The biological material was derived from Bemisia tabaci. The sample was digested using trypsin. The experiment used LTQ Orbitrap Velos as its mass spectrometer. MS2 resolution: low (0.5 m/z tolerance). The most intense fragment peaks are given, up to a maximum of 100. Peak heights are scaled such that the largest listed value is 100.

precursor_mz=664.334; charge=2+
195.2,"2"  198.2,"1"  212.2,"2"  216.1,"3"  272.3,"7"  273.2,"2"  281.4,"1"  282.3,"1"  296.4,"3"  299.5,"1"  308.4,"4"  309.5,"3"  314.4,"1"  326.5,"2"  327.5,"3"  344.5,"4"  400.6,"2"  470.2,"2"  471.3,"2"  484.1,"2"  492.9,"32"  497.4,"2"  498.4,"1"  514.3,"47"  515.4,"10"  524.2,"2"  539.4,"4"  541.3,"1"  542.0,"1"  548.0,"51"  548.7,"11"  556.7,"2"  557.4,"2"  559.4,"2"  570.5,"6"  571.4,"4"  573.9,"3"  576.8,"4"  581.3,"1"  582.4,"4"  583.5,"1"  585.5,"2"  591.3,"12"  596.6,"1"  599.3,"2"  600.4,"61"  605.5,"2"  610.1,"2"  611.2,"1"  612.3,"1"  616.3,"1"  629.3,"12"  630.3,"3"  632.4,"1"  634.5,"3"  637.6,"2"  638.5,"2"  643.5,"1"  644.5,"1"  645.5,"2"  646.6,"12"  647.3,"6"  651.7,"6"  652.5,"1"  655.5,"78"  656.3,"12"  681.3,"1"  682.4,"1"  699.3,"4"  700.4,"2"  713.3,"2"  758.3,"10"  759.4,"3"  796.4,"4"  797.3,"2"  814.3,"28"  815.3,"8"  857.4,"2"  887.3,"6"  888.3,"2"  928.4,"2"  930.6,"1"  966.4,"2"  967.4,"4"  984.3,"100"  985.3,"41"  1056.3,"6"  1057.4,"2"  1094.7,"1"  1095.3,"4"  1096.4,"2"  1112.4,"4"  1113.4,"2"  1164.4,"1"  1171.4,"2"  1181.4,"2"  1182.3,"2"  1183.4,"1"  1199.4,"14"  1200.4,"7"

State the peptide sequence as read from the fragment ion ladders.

Precursor (2+) at m/z 664.334: neutral mass 1326.653 Da.

With water plus a proton (19.018) as the starting point, the y ladder from the C-terminus reads:
y ion 514.3: +495.3 = a gap, not read here
y ion 629.3: +115.0 = D
y ion 758.3: +129.0 = E
y ion 887.3: +129.0 = E
y ion 984.3: +97.0 = P
y ion 1112.4: +128.1 = K/Q
y ion 1199.4: +87.0 = S
Beyond the last y ion, up to the whole peptide (MH+): 128.3 = K/Q

b series (read from the N-terminus; start 1.007, a proton):
b2 216.1: +215.1 = possibly K/Q + S, or N + T (order not shown)
b ion 699.3: +483.2 = a gap, not read here
b ion 814.3: +115.0 = D
b ion 928.4: +114.1 = N
b ion 1056.3: +127.9 = K/Q
The whole peptide (MH+ - H2O) lies 253.4 above the last b ion, matching possibly P + R (order not shown)

That gives (K/Q)S(K/Q)PEEDN(K/Q)[253.4]; these steps do not settle the rest.

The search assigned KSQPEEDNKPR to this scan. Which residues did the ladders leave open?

The gap of 253.4 is PR, calculated 253.154.
The whole peptide comes to 1326.653 Da, against 1326.653 measured.

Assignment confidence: confident, 99%
Explained peaks:
216.1 b2
492.9 y8^2
514.3 y4
515.4 y4 iso1
591.3 y10-18^2
600.4 y10^2
629.3 y5
630.3 y5 iso1
655.5 precursor-18^2
699.3 b6
700.4 b6 iso1
758.3 y6
759.4 y6 iso1
796.4 b7-18
814.3 b7
815.3 b7 iso1
887.3 y7
888.3 y7 iso1
928.4 b8
966.4 y8-18
967.4 y8-17
984.3 y8
985.3 y8 iso1
1056.3 b9
1057.4 b9 iso1
1112.4 y9
1113.4 y9 iso1
1199.4 y10
1200.4 y10 iso1